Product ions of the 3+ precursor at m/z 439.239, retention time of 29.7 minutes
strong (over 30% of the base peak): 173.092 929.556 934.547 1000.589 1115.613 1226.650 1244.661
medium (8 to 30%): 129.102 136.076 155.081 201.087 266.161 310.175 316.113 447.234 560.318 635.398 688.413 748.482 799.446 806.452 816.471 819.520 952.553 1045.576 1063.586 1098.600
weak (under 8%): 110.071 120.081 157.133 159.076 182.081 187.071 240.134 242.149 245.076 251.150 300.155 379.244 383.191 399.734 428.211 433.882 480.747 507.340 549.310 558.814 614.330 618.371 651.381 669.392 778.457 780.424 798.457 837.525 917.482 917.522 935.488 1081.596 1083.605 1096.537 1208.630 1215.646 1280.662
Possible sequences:
* AEDALQKLHKY (99%)
Share of listed intensity explained: 67%; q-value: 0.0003; Measured neutral mass: 1314.695 Da; Residues the ladder does not order: none
Assigned peaks: 182.08 = y1, 310.18 = y2, 447.23 = y3, 560.32 = y4, 688.41 = y5, 816.47 = y6, 929.56 = y7, 1000.59 = y8, 1115.61 = y9, 1244.66 = y10, 201.09 = b2, 316.11 = b3, 799.45 = y6-NH3, 1098.60 = y9-NH3, 549.31 = y9-H2O++, 1226.65 = y10-H2O, 558.81 = b10-H2O++, 173.09 = a2, 159.08 = internal-DA-CO, 187.07 = internal-DA, 242.15 = internal-LQ, 245.08 = internal-ED, 251.15 = internal-LH, 266.16 = internal-HK, 300.16 = internal-DAL, 379.24 = internal-KLH, 428.21 = internal-DALQ, 507.34 = internal-KLHK, 110.07 = imm. H, 136.08 = imm. Y

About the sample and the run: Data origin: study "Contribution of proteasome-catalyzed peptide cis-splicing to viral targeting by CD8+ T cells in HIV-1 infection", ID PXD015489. Source organism: Homo sapiens. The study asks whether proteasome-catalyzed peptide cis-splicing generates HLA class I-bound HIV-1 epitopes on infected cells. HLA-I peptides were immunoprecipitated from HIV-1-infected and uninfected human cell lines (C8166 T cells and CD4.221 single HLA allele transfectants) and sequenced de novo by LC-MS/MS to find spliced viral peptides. Conditions of this sample: strain: C8166; material: T cell line cells; treatment: uninfected; extract: HLA class I-bound peptides (W6/32 immunoprecipitation). The peptides went into the measurement without being digested by a protease. Which instrument? Orbitrap Fusion Lumos.